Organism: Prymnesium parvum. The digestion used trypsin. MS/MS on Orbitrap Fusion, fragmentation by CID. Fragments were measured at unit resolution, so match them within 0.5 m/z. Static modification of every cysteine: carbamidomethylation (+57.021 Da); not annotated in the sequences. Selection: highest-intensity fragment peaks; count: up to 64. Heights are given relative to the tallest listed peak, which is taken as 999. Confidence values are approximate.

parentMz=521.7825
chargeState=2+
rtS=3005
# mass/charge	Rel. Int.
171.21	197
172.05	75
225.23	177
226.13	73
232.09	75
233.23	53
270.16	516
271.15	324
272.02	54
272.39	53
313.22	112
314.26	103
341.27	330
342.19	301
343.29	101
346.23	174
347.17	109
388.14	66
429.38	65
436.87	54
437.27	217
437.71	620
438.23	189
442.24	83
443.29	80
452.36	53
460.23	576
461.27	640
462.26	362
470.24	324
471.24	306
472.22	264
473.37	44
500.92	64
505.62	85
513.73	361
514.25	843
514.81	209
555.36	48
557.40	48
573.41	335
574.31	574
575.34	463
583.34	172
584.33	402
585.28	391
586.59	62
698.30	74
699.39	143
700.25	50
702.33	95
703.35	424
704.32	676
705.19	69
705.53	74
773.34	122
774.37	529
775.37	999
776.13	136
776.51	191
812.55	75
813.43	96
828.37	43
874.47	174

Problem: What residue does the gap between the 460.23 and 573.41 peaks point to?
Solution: Difference 113.18, in line with leucine or isoleucine (L/I) (residue mass 113.08).

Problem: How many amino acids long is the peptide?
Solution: A total of 10 residues.

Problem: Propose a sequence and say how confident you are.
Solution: GLVAEINNGR 0.99

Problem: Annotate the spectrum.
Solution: {"y4": 460.23, "b3": 270.16, "y5": 573.41, "b4": 341.27, "b5": 470.24, "b2": 171.21, "y3": 346.23, "b6": 583.34, "y7": 773.34, "a4": 313.22, "y6": 702.33, "y4-18 or a5": 442.24, "y2": 232.09, "y8(2+)": 436.87, "b5-18": 452.36}

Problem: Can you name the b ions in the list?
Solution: b2, b3, b4, b5 and b6.

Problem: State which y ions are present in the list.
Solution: y2, y3, y4, y5, y6, y7 and y8.